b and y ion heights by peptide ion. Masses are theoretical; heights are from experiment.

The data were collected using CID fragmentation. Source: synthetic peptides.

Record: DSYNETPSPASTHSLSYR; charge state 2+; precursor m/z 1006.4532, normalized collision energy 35
338.182|1 [y2]  366.130|1 [b3]  425.214|5 [y3]  480.173|1 [b4]  511.257|1 [y9²⁺]  538.298|3 [y4]
603.299|1 [y11²⁺]  609.215|4 [b5]  625.330|9 [y5]  651.826|5 [y12²⁺]  694.292|1 [b13²⁺]  702.349|7 [y13²⁺]
710.263|6 [b6]  762.389|9 [y6]  766.871|1 [y14²⁺]  794.350|1 [b15²⁺]  807.316|1 [b7]  823.892|6 [y15²⁺]
863.437|6 [y7]  894.348|2 [b8]  905.424|4 [y16²⁺]  919.397|1 [b17²⁺]  948.940|21 [y17²⁺]  950.469|11 [y8]
991.400|1 [b9]  1021.506|2 [y9]  1062.438|2 [b10]  1118.559|27 [y10]  1149.469|1 [b11]  1205.591|5 [y11]
1250.517|1 [b12]  1302.644|100 [y12]  1387.576|5 [b13]  1403.691|17 [y13]  1474.608|3 [b14]  1532.734|3 [y14]
1587.692|5 [b15]  1646.777|1 [y15]  1674.724|2 [b16]  1837.787|2 [b17]

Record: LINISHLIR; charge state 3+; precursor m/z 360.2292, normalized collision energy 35
175.119|1 [y1]  201.147|1 [y3²⁺]  227.175|9 [b2]  269.677|1 [y4²⁺]  288.203|1 [y2]  313.193|3 [y5²⁺]
339.700|1 [b6²⁺]  341.218|1 [b3]  369.735|3 [y6²⁺]  401.287|1 [y3]  426.756|100 [y7²⁺]  454.302|1 [b4]
483.298|16 [y8²⁺]  538.346|1 [y4]  541.334|1 [b5]  625.378|4 [y5]  678.393|1 [b6]  738.462|1 [y6]
791.477|1 [b7]  852.505|1 [y7]

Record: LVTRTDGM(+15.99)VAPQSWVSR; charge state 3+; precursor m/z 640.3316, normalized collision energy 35
213.160|1 [b2]  262.151|4 [y2]  286.182|1 [b5²⁺]  314.207|1 [b3]  317.669|1 [y5²⁺]  361.219|3 [y3]
372.206|1 [b7²⁺]  430.225|46 [y7²⁺]  445.724|2 [b8²⁺]  465.743|9 [y8²⁺]  470.309|2 [b4]  495.258|36 [b9²⁺]
515.277|1 [y9²⁺]  530.776|100 [b10²⁺]  547.299|5 [y4]  571.356|1 [b5]  579.303|2 [b11²⁺]  617.306|2 [y11²⁺]
634.331|19 [y5]  674.819|2 [y12²⁺]  686.383|4 [b6]  686.848|4 [b13²⁺]  743.405|1 [b7]  762.389|3 [y6]
779.888|3 [b14²⁺]  803.394|3 [y14²⁺]  829.422|9 [b15²⁺]  853.918|9 [y15²⁺]  859.442|87 [y7]  872.938|5 [b16²⁺]
890.440|6 [b8]  903.452|2 [y16²⁺]  930.479|5 [y8]  989.508|4 [b9]  1029.548|1 [y9]  1060.546|18 [b10]

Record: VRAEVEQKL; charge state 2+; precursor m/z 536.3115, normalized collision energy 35
256.177|4 [b2]  259.153|1 [y4²⁺]  260.197|14 [y2]  278.166|1 [b5²⁺]  327.214|1 [b3]  342.687|2 [b6²⁺]
373.208|1 [y6²⁺]  388.255|13 [y3]  406.717|3 [b7²⁺]  408.727|1 [y7²⁺]  456.257|18 [b4]  470.764|10 [b8²⁺]
486.777|2 [y8²⁺]  517.298|4 [y4]  555.325|31 [b5]  616.366|5 [y5]  684.367|89 [b6]  745.409|1 [y6]
812.426|100 [b7]  816.446|4 [y7]  940.521|8 [b8]

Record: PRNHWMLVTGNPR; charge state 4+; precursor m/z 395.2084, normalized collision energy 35
136.589|5 [y2²⁺]  169.093|1 [b4³⁺]  175.119|4 [y1]  193.611|6 [y3²⁺]  222.122|5 [y4²⁺]  231.119|1 [b5³⁺]
253.135|4 [b4²⁺]  254.161|2 [b2]  272.172|87 [y2]  312.494|3 [b7³⁺]  322.180|3 [y6²⁺]  345.517|16 [b8³⁺]
368.204|1 [b3]  378.722|1 [y7²⁺]  379.199|25 [b9³⁺]  398.206|1 [b10³⁺]  404.210|1 [y10³⁺]  411.695|3 [b6²⁺]
436.221|52 [b11³⁺]  442.224|1 [y11³⁺]  443.236|29 [y4]  444.242|9 [y8²⁺]  468.237|43 [b7²⁺]  468.572|26 [b12³⁺]
494.258|1 [y12³⁺]  505.263|3 [b4]  517.771|100 [b8²⁺]  544.284|22 [y5]  568.295|25 [b9²⁺]  596.806|35 [b10²⁺]
605.811|5 [y10²⁺]  643.352|3 [y6]  653.827|5 [b11²⁺]  691.342|2 [b5]  702.354|1 [b12²⁺]  740.883|1 [y12²⁺]
822.383|1 [b6]  935.467|1 [b7]

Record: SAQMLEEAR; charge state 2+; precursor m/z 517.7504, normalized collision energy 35
159.076|4 [b2]  175.119|12 [y1]  246.156|13 [y2]  287.135|15 [b3]  309.166|2 [y5²⁺]  375.199|26 [y3]
418.175|19 [b4]  438.716|100 [y7²⁺]  474.234|4 [y8²⁺]  504.241|62 [y4]  531.260|35 [b5]  617.325|50 [y5]
660.302|15 [b6]  748.366|61 [y6]  789.345|10 [b7]  860.382|17 [b8]  876.424|14 [y7]